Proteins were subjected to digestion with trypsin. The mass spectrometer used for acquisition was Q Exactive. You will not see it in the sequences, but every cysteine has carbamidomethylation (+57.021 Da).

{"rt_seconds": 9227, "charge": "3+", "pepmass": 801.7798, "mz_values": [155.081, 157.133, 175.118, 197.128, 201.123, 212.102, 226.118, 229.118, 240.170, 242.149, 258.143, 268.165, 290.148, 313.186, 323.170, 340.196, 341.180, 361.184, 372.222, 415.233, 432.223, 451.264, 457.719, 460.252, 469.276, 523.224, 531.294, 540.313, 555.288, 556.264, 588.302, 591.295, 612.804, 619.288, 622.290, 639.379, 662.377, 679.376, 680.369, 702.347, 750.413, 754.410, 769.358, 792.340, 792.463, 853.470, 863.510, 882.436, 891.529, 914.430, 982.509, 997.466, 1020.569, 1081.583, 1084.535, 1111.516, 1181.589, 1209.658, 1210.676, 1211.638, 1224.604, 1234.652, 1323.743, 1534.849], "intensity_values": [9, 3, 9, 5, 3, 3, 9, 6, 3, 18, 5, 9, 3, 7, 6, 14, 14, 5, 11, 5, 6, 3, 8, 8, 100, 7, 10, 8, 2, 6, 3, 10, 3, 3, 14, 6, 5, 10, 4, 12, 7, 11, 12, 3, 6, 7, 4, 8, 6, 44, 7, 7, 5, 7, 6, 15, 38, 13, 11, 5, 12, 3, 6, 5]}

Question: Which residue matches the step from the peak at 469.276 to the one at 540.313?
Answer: Measured gap 71.037 versus residue mass 71.037: a match to alanine (A).

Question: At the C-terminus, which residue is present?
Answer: K = lysine.

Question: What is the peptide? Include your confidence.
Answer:
1. AAVAFAPNKPLEIVEVDVAPPQK [99%]

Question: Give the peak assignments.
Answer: [(372.222, "y3"), (469.276, "y4"), (540.313, "y5"), (639.379, "y6"), (754.410, "y7"), (853.470, "y8"), (982.509, "y9"), (1081.583, "y10"), (242.149, "b3"), (313.186, "b4"), (460.252, "b5"), (531.294, "b6"), (1209.658, "b12"), (258.143, "y2-NH3"), (451.264, "y4-H2O"), (268.165, "int VAP"), (290.148, "int AFA"), (323.170, "int PPQ"), (340.196, "int PNK"), (679.376, "int PNKPLE")]
Probably mixed in: AGQHEVFIDNLPGLPDNLQGDR, 3+, precursor 802.40. Ions: y1 175.118, b5 523.224, b6 622.290, y6 702.347, b7 769.358, y8 914.430, b9 997.466, y10 1084.535, b10 1111.516, y11 1181.589